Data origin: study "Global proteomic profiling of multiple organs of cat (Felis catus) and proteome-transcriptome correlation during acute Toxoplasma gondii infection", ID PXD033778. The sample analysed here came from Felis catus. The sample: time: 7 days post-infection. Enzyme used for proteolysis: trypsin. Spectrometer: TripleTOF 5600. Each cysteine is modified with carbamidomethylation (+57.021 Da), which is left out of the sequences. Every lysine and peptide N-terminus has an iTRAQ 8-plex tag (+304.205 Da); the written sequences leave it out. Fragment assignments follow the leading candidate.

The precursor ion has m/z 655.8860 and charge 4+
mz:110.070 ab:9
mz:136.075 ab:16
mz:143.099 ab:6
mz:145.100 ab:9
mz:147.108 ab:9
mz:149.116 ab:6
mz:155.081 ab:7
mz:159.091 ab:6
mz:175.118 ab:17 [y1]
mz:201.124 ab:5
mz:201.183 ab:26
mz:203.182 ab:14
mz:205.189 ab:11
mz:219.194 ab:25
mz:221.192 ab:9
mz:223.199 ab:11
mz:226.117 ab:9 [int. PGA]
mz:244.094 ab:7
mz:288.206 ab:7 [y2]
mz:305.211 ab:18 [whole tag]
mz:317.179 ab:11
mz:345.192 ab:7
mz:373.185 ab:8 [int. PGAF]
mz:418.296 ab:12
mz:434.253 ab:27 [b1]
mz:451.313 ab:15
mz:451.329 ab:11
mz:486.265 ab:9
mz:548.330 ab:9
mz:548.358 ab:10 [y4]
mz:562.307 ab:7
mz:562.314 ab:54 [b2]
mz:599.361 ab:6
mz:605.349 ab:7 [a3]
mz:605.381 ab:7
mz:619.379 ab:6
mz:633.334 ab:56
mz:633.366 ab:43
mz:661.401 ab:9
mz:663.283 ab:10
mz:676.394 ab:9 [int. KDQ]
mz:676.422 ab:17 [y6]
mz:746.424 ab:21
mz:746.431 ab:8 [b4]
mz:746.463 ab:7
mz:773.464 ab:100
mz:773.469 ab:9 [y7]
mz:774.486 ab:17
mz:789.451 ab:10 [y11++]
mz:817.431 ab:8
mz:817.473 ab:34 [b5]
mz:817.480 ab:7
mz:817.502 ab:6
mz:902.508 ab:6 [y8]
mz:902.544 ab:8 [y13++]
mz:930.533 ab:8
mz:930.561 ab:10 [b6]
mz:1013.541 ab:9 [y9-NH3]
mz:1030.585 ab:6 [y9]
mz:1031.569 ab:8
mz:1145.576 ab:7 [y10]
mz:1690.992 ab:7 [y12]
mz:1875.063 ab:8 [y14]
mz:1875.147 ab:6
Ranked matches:
1) EQAIALLKDQEPGAFIIR | secure
Modified residues: only the fixed ones | Chemical formula: C105[13C]14H198N30[15N]2O33